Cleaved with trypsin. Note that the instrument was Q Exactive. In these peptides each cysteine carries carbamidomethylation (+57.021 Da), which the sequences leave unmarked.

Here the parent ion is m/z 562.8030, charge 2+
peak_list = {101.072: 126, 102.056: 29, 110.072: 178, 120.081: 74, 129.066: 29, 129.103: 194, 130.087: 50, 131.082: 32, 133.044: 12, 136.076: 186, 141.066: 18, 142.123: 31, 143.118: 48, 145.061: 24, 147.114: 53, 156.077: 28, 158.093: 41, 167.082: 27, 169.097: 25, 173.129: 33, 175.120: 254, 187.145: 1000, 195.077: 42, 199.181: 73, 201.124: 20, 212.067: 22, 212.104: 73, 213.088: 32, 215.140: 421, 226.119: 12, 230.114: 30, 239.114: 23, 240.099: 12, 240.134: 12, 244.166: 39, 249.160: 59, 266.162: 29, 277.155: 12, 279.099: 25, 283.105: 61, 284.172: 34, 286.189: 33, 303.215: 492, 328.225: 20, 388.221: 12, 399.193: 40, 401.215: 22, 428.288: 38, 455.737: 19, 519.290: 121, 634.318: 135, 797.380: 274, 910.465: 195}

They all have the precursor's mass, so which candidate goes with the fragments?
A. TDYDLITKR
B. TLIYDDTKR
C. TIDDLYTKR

B, namely TLIYDDTKR.

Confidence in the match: 85%
Close rivals: TLIYDTDKR (prob. 10%)
Identified fragments, assuming the first: 136.076 = imm. Y; 158.093 = y1-NH3+; 175.120 = y1+; 187.145 = a2+; 215.140 = b2+; 249.160 = internal-IY-CO; 277.155 = internal-IY; 279.099 = internal-YD; 286.189 = y2-NH3+; 303.215 = y2+; 328.225 = b3+; 399.193 = y6++; 455.737 = y7++; 519.290 = y4+; 634.318 = y5+; 797.380 = y6+; 910.465 = y7+